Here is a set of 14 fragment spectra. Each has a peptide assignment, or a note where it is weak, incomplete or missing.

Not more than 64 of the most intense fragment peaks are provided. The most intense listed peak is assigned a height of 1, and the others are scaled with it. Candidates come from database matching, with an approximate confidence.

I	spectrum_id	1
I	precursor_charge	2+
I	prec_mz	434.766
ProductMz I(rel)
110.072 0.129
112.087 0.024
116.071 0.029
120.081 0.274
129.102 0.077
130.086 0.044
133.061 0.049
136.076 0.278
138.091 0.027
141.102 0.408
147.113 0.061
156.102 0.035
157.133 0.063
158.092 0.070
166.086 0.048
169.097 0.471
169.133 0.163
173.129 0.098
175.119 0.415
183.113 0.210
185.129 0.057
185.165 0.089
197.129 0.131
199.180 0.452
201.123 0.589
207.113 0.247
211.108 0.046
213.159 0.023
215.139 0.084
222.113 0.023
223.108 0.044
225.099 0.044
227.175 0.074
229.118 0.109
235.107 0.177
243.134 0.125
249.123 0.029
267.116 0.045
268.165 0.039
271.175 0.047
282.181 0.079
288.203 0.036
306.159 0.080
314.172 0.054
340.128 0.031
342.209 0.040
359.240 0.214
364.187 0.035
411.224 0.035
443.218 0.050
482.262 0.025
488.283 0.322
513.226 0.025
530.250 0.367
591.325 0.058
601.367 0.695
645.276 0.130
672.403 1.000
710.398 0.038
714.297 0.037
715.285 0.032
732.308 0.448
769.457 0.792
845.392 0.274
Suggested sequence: VPALEALR
Confidence in the match: almost certain, 99%
Alternative assignments: none in contention
Explained intensity: 40%
Bonds covered: 7 of 7
Precursor neutral mass: 867.517 Da
Annotated peaks: 112.087 is imm R-NH3; 158.092 is y1-NH3; 169.133 is a2; 175.119 is y1; 197.129 is b2; 268.165 is b3; 271.175 is y2-NH3; 282.181 is int(PAL); 288.203 is y2; 314.172 is int(ALE); 359.240 is y3; 411.224 is int(PALE); 482.262 is int(PALEA); 488.283 is y4; 601.367 is y5; 672.403 is y6; 769.457 is y7

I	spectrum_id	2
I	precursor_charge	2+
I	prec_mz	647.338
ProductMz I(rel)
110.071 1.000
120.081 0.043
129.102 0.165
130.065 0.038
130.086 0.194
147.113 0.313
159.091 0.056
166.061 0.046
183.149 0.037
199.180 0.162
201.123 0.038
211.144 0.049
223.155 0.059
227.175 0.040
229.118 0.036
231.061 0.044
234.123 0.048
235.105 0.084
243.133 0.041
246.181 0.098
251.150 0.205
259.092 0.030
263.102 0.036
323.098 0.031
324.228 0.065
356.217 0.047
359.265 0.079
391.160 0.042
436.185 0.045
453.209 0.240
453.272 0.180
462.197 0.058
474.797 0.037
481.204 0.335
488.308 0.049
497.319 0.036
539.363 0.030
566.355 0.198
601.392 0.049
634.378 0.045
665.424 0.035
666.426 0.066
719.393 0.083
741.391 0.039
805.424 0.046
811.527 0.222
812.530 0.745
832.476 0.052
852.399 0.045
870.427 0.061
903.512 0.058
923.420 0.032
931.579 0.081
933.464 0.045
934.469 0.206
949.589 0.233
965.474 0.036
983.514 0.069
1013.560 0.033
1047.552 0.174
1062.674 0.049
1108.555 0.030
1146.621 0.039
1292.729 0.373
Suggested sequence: DFQAIAETLGTK
Confidence in the match: highly likely, 90%
Alternative assignments: none in contention
Explained intensity: 16%
Bonds covered: 5 of 11
Precursor neutral mass: 1292.661 Da
Annotated peaks: 120.081 is imm F; 129.102 is y1-H2O; 130.086 is y1-NH3; 147.113 is y1; 235.105 is a2; 263.102 is b2; 391.160 is b3; 462.197 is b4; 719.393 is y7; 832.476 is y8; 903.512 is y9; 1013.560 is y10-H2O

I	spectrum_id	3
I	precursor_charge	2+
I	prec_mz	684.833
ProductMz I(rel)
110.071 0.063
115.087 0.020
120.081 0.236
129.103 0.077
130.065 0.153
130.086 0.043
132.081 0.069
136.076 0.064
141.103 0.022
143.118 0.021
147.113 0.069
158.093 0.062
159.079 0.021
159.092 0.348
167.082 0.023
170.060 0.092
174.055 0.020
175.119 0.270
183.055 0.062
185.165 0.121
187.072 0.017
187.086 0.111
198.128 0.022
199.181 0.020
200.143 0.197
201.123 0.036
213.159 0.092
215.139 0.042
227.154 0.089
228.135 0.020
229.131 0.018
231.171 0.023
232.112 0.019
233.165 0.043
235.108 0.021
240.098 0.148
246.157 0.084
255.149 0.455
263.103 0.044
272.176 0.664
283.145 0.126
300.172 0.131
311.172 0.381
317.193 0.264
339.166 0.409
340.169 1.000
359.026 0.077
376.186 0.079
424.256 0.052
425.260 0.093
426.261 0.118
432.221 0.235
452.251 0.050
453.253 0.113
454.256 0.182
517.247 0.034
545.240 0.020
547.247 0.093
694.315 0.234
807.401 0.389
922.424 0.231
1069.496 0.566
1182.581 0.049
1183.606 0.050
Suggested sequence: WLFDLFDDAAR
Confidence in the match: almost certain, 99%
Alternative assignments: none in contention
Explained intensity: 45%
Bonds covered: 10 of 10
Precursor neutral mass: 1367.651 Da
Annotated peaks: 120.081 is imm F; 158.093 is y1-NH3; 159.092 is imm W; 175.119 is y1; 187.072 is int(DA); 229.131 is y2-NH3; 235.108 is int(FD-CO); 246.157 is y2; 263.103 is int(FD); 272.176 is a2; 300.172 is b2; 317.193 is y3; 376.186 is int(LFD); 432.221 is y4; 547.247 is y5; 694.315 is y6; 807.401 is y7; 922.424 is y8; 1069.496 is y9; 1182.581 is y10

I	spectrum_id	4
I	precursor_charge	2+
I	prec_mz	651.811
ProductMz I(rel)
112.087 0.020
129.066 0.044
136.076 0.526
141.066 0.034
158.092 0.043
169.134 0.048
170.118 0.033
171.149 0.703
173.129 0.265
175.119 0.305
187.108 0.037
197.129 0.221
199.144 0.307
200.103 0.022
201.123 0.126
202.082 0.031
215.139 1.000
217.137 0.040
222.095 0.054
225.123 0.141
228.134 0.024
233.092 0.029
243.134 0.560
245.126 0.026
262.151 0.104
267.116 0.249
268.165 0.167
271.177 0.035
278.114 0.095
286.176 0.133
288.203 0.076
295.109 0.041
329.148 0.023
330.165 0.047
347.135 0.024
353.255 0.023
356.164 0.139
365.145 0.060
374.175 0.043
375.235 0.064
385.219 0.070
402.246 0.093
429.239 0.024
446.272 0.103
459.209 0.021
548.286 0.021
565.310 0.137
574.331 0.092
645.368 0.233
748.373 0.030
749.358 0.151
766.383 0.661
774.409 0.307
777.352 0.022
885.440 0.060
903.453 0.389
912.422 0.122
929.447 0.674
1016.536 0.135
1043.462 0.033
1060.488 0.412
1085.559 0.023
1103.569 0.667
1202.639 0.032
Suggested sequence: ELMYNSYNLR
Confidence in the match: almost certain, 99%
Alternative assignments: none in contention
Explained intensity: 56%
Bonds covered: 7 of 9
Precursor neutral mass: 1301.607 Da
Annotated peaks: 112.087 is imm R-NH3; 136.076 is imm Y; 158.092 is y1-NH3; 175.119 is y1; 202.082 is int(NS); 215.139 is a2; 225.123 is b2-H2O; 228.134 is int(NL); 243.134 is b2; 267.116 is int(MY-CO); 271.177 is y2-NH3; 278.114 is int(YN); 288.203 is y2; 295.109 is int(MY); 347.135 is int(YNS-H2O); 356.164 is b3-H2O; 365.145 is int(YNS); 374.175 is b3; 385.219 is y3-NH3; 402.246 is y3; 548.286 is y4-NH3; 565.310 is y4; 748.373 is y6-H2O; 749.358 is y6-NH3; 766.383 is y6; 912.422 is y7-NH3; 929.447 is y7; 1043.462 is y8-NH3; 1060.488 is y8

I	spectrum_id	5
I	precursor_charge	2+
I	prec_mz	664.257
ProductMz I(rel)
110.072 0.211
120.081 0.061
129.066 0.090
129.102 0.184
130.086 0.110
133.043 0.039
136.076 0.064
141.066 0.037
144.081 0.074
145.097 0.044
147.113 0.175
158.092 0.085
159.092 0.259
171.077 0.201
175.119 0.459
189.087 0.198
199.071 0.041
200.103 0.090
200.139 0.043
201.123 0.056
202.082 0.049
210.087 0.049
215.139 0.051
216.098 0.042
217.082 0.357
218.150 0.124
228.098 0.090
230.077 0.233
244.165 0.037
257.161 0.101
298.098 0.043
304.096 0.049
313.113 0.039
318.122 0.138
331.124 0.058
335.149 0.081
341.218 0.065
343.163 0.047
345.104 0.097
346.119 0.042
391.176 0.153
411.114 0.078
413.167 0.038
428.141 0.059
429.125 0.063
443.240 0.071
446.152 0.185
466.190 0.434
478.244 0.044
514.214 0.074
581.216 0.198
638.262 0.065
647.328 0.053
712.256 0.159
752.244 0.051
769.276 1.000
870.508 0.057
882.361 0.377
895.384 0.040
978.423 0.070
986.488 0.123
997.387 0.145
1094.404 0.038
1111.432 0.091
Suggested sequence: TDNDLGMDMC[Carbamidomethyl]R
Confidence in the match: almost certain, 99%
Alternative assignments: none in contention
Explained intensity: 59%
Bonds covered: 9 of 10
Precursor neutral mass: 1326.499 Da
Annotated peaks: 133.043 is imm C(cam); 158.092 is y1-NH3; 175.119 is y1; 189.087 is a2; 199.071 is b2-H2O; 202.082 is int(DN-CO); 217.082 is b2; 230.077 is int(DN); 304.096 is int(GMD); 313.113 is b3-H2O; 318.122 is y2-NH3; 331.124 is b3; 335.149 is y2; 343.163 is int(NDL); 345.104 is int(DND); 428.141 is b4-H2O; 429.125 is b4-NH3; 446.152 is b4; 466.190 is y3; 581.216 is y4; 712.256 is y5; 769.276 is y6; 882.361 is y7; 997.387 is y8; 1094.404 is y9-NH3; 1111.432 is y9

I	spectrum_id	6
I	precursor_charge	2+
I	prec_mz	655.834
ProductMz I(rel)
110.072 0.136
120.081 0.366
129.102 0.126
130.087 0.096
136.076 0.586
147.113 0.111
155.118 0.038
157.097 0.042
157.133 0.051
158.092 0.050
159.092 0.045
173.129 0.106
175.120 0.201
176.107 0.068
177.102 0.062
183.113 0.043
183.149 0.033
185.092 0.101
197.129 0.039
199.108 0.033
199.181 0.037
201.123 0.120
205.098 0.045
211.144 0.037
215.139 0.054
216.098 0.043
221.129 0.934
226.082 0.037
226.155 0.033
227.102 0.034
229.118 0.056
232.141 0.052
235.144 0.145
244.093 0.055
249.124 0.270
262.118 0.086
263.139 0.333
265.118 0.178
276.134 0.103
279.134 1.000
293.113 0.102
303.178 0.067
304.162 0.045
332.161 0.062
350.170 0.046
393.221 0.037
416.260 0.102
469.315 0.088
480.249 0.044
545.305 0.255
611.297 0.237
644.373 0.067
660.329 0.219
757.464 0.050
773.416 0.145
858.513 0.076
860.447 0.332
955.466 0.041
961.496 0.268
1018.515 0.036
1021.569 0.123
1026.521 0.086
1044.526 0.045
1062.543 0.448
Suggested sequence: TFTTSLDELAGR
Confidence in the match: almost certain, 99%
Alternative assignments: none in contention
Explained intensity: 46%
Bonds covered: 10 of 11
Precursor neutral mass: 1309.653 Da
Annotated peaks: 120.081 is imm F; 158.092 is y1-NH3; 173.129 is int(SL-CO); 175.120 is y1; 183.113 is int(SL-H2O); 201.123 is int(SL); 221.129 is a2; 229.118 is int(LD); 232.141 is y2; 249.124 is b2; 303.178 is y3; 332.161 is b3-H2O; 350.170 is b3; 416.260 is y4; 545.305 is y5; 660.329 is y6; 773.416 is y7; 860.447 is y8; 961.496 is y9; 1044.526 is y10-H2O; 1062.543 is y10

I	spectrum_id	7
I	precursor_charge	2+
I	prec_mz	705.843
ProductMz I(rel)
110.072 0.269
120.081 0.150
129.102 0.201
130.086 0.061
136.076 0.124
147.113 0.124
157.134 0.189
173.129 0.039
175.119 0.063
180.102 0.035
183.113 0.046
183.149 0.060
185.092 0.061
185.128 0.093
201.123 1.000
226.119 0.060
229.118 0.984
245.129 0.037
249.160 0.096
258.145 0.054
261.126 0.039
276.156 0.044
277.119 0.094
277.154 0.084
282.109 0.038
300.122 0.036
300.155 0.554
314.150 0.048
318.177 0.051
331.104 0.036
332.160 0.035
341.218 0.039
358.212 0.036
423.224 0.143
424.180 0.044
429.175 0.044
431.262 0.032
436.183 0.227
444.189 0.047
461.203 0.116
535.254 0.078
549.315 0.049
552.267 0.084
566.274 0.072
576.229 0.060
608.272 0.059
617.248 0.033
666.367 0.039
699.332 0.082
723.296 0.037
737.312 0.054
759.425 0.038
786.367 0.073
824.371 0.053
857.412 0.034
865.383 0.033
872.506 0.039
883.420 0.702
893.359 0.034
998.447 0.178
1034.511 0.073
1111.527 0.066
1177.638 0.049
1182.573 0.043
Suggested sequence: DLAIDPSFEFEK
Confidence in the match: almost certain, 99%
Alternative assignments: none in contention
Explained intensity: 71%
Bonds covered: 10 of 11
Source protein: Probable ribosome biogenesis protein RLP24 (LOC118273987, A0A2H1V6A1)
Precursor neutral mass: 1409.671 Da
Annotated peaks: 120.081 is imm F; 129.102 is y1-H2O; 130.086 is y1-NH3; 147.113 is y1; 157.134 is int(LA-CO); 185.092 is int(PS); 185.128 is int(LA); 201.123 is a2; 229.118 is b2; 258.145 is y2-H2O; 276.156 is y2; 277.119 is int(FE); 282.109 is int(DPS-H2O); 300.122 is int(DPS); 300.155 is b3; 314.150 is int(PSF-H2O); 332.160 is int(PSF); 423.224 is y3; 461.203 is int(PSFE); 552.267 is y4; 608.272 is int(PSFEF); 699.332 is y5; 737.312 is int(PSFEFE); 786.367 is y6; 883.420 is y7; 998.447 is y8; 1111.527 is y9; 1182.573 is y10

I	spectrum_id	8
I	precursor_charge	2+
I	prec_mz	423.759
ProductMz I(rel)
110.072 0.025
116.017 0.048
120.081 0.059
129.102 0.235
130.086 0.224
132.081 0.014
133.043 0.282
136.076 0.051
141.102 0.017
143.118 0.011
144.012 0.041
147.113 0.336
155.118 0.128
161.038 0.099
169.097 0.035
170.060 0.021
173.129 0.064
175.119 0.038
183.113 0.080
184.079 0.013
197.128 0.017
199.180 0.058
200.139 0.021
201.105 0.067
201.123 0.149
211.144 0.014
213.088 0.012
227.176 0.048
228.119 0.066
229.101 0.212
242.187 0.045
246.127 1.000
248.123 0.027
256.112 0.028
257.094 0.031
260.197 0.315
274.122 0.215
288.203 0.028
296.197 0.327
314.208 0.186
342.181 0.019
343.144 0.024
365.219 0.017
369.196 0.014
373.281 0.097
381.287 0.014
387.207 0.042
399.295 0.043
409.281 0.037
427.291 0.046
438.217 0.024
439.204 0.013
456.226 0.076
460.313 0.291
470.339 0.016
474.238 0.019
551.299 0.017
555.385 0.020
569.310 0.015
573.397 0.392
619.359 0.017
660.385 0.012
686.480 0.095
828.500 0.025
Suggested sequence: C[Carbamidomethyl]LISLLK
Confidence in the match: about even, 45%
Alternative assignments: C[Carbamidomethyl]IISIIK [about even, 45%]
Precursor neutral mass: 845.503 Da
Annotated peaks for the leading candidate: 129.102 is y1-H2O; 130.086 is y1-NH3; 133.043 is a1; 147.113 is y1; 173.129 is int(IS-CO); 183.113 is int(IS-H2O); 199.180 is int(LI-CO); 201.123 is int(IS); 227.176 is int(LI); 242.187 is y2-H2O; 246.127 is a2; 256.112 is b2-H2O; 260.197 is y2; 274.122 is b2; 296.197 is int(LIS-H2O); 314.208 is int(LIS); 369.196 is b3-H2O; 373.281 is y3; 387.207 is b3; 427.291 is int(LISL); 456.226 is b4-H2O; 460.313 is y4; 474.238 is b4; 555.385 is y5-H2O; 569.310 is b5-H2O; 573.397 is y5; 686.480 is y6

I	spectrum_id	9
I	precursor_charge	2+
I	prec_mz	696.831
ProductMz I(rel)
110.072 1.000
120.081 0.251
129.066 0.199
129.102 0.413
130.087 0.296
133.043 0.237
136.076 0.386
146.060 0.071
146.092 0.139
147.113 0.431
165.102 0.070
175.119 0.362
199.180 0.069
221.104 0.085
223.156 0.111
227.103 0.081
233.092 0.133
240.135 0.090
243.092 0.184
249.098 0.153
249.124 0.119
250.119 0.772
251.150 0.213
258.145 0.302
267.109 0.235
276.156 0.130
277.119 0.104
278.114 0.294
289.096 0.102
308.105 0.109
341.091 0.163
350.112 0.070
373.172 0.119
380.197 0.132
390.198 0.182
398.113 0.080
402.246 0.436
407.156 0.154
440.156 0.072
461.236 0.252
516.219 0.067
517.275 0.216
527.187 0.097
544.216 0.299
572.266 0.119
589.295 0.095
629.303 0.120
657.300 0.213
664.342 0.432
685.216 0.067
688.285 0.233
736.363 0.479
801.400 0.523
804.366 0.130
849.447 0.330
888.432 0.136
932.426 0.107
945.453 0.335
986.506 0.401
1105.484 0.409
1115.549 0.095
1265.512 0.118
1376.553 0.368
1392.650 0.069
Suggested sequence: NYEHLFQANEK
Confidence in the match: almost certain, 99%
Alternative assignments: none in contention
Explained intensity: 58%
Bonds covered: 9 of 10
Source protein: Mitochondrial import inner membrane translocase subunit Tim16 (LOC118277868, A0A2H1WAB1)
Precursor neutral mass: 1391.647 Da
Annotated peaks: 110.072 is imm H; 120.081 is imm F; 129.102 is y1-H2O; 130.087 is y1-NH3; 136.076 is imm Y; 147.113 is y1; 223.156 is int(HL-CO); 249.098 is int(EH-H2O); 250.119 is a2; 251.150 is int(HL); 258.145 is y2-H2O; 267.109 is int(EH); 276.156 is y2; 278.114 is b2; 373.172 is y3-NH3; 390.198 is y3; 407.156 is b3; 461.236 is y4; 516.219 is a4; 527.187 is b4-NH3; 544.216 is b4; 572.266 is y5-NH3; 589.295 is y5; 629.303 is a5; 657.300 is b5; 736.363 is y6; 804.366 is b6; 849.447 is y7; 932.426 is b7; 986.506 is y8; 1115.549 is y9; 1392.650 is precursor

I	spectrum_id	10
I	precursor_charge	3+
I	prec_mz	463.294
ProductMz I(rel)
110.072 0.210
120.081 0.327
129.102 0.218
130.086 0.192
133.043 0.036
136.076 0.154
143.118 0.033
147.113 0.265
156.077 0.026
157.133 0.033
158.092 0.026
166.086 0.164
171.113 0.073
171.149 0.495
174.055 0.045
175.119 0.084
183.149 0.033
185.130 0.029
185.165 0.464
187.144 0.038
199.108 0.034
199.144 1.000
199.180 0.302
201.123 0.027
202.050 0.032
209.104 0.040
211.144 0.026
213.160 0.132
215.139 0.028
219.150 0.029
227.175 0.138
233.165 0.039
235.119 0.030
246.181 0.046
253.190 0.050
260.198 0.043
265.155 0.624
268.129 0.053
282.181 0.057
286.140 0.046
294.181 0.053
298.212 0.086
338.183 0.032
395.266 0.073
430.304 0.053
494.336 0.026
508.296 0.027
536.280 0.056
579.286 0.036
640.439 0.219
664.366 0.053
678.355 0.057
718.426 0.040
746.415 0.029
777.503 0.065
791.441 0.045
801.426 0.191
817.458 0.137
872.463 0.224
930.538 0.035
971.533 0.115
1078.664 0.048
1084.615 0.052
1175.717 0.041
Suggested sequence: LVPTSLHPIALVK
Confidence in the match: almost certain, 99%
Alternative assignments: none in contention
Explained intensity: 32%
Bonds covered: 7 of 12
Precursor neutral mass: 1386.860 Da
Annotated peaks: 110.072 is imm H; 129.102 is y1-H2O; 130.086 is y1-NH3; 147.113 is y1; 185.165 is a2; 213.160 is b2; 246.181 is y2; 268.129 is int(PTS-H2O); 282.181 is int(PIA); 286.140 is int(PTS); 298.212 is int(IAL); 338.183 is int(SLH); 395.266 is int(PIAL); 430.304 is y4; 494.336 is int(PIALV); 536.280 is int(PTSLH); 640.439 is y6; 777.503 is y7; 1078.664 is y10; 1175.717 is y11

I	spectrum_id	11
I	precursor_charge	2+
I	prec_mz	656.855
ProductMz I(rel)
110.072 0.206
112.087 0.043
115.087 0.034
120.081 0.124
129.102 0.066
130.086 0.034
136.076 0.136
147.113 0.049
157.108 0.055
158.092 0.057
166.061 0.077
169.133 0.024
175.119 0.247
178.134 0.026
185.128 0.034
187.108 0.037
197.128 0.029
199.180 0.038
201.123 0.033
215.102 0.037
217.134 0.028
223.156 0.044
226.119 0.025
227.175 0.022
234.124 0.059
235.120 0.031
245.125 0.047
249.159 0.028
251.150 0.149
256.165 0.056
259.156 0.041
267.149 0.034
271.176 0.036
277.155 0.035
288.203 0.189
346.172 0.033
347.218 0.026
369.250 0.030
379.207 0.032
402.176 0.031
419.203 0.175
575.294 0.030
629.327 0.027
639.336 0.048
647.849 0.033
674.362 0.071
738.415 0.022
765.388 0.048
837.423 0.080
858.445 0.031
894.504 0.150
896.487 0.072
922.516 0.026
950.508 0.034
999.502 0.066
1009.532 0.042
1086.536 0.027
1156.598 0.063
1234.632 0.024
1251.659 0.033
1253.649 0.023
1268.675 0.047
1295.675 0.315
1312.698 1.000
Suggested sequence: RFDGVVYLTSR
Confidence in the match: almost certain, 99%
Alternative assignments: none in contention
Explained intensity: 53%
Bonds covered: 8 of 10
Precursor neutral mass: 1311.695 Da
Annotated peaks: 112.087 is imm R-NH3; 120.081 is imm F; 136.076 is imm Y; 157.108 is y1-H2O; 158.092 is y1-NH3; 175.119 is y1; 245.125 is y2-NH3; 256.165 is int(GVV); 346.172 is y3-NH3; 402.176 is b3-NH3; 419.203 is b3; 575.294 is b5; 647.849 is precursor-H2O++; 674.362 is b6; 738.415 is y6; 837.423 is b7; 894.504 is y8; 922.516 is a8; 950.508 is b8; 1009.532 is y9; 1156.598 is y10; 1312.698 is precursor

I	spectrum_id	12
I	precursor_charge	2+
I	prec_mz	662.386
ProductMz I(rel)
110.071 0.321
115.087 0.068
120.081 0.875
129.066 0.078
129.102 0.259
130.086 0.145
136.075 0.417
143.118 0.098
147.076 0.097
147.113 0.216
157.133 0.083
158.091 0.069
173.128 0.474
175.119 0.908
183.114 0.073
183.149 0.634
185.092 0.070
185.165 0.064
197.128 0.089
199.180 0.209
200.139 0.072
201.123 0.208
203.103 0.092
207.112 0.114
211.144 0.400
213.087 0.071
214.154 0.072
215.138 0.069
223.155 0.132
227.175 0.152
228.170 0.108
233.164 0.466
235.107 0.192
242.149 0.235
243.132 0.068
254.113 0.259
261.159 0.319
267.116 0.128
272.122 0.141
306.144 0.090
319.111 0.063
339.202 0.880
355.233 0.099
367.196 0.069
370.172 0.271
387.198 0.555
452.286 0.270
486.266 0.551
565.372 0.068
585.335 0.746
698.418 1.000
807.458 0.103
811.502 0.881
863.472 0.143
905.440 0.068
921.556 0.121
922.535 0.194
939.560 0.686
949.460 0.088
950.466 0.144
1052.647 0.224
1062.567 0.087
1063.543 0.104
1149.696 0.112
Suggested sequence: SSPLQLLVVPDR
Confidence in the match: almost certain, 99%
Alternative assignments: none in contention
Explained intensity: 63%
Bonds covered: 9 of 11
Precursor neutral mass: 1322.757 Da
Annotated peaks: 147.076 is a2; 158.091 is y1-NH3; 175.119 is y1; 183.149 is int(PL-CO); 185.092 is int(SP); 197.128 is int(VP); 199.180 is int(LL-CO); 211.144 is int(PL); 213.087 is int(PD); 214.154 is int(LQ-CO); 227.175 is int(LL); 242.149 is int(LQ); 254.113 is b3-H2O; 272.122 is b3; 339.202 is int(PLQ); 355.233 is int(LQL); 367.196 is b4-H2O; 370.172 is y3-NH3; 387.198 is y3; 452.286 is int(PLQL); 486.266 is y4; 565.372 is int(PLQLL); 585.335 is y5; 698.418 is y6; 811.502 is y7; 921.556 is y8-H2O; 922.535 is y8-NH3; 939.560 is y8; 1052.647 is y9; 1149.696 is y10

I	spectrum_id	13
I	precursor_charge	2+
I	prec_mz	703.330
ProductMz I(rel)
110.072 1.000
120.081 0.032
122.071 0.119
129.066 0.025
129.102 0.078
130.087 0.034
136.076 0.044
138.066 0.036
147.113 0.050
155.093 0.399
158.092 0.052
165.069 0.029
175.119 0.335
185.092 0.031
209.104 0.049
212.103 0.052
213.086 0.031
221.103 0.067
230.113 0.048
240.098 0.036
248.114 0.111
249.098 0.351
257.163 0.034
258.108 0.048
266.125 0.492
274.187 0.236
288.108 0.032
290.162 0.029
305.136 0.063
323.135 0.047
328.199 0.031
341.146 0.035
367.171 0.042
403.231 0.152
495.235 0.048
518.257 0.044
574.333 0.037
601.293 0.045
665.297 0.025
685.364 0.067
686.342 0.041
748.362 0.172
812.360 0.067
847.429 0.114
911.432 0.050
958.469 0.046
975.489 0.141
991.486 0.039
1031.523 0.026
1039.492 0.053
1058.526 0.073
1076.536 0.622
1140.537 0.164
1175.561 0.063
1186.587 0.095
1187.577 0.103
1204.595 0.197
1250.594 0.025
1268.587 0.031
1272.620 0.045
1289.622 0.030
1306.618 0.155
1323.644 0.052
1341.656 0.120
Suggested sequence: HQTQVFM[Oxidation]DEVR
Confidence in the match: almost certain, 99%
Alternative assignments: none in contention
Explained intensity: 67%
Bonds covered: 10 of 10
Precursor neutral mass: 1404.645 Da
Annotated peaks: 110.072 is imm H; 120.081 is imm F; 158.092 is y1-NH3; 175.119 is y1; 212.103 is int(QT-H2O); 230.113 is int(QT); 248.114 is b2-H2O; 249.098 is b2-NH3; 257.163 is y2-NH3; 266.125 is b2; 274.187 is y2; 367.171 is b3; 403.231 is y3; 495.235 is b4; 518.257 is y4; 601.293 is y5-CH4SO; 665.297 is y5; 748.362 is y6-CH4SO; 812.360 is y6; 847.429 is y7-CH4SO; 911.432 is y7; 975.489 is y8-CH4SO; 1039.492 is y8; 1076.536 is y9-CH4SO; 1140.537 is y9; 1204.595 is y10-CH4SO; 1250.594 is y10-H2O; 1268.587 is y10

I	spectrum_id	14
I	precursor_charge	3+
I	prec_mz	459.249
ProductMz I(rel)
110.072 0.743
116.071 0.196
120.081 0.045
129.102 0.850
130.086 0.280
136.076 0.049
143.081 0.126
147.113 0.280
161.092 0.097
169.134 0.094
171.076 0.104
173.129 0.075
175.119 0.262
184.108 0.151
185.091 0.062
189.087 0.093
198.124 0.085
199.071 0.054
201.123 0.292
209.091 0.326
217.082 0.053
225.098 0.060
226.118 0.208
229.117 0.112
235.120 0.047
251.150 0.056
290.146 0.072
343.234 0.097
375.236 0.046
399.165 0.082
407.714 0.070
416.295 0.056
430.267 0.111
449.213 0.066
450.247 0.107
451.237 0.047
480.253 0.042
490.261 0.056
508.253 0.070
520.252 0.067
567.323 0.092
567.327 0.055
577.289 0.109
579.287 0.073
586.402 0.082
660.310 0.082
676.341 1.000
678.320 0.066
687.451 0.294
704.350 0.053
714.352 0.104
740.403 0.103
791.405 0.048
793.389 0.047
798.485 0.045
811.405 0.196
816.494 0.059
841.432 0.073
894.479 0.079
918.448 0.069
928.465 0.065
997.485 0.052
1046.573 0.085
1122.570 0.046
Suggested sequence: ESIHAGTIHSPVK
Confidence in the match: almost certain, 99%
Alternative assignments: none in contention
Explained intensity: 35%
Bonds covered: 6 of 12
Precursor neutral mass: 1374.725 Da
Annotated peaks: 110.072 is imm H; 129.102 is y1-H2O; 130.086 is y1-NH3; 147.113 is y1; 189.087 is a2; 199.071 is b2-H2O; 217.082 is b2; 343.234 is y3; 430.267 is y4; 449.213 is b4-H2O; 508.253 is b10-H2O++; 520.252 is b5-H2O; 567.327 is y5; 678.320 is b7-H2O; 791.405 is b8-H2O; 928.465 is b9-H2O; 1046.573 is y10

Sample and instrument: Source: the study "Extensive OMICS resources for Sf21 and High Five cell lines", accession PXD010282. The study covers Spodoptera frugiperda and Trichoplusia ni. The protein sample was treated with trypsin for digestion. These are deconvoluted peaks, so an ion of higher charge, the precursor included, can appear at its 1+ m/z.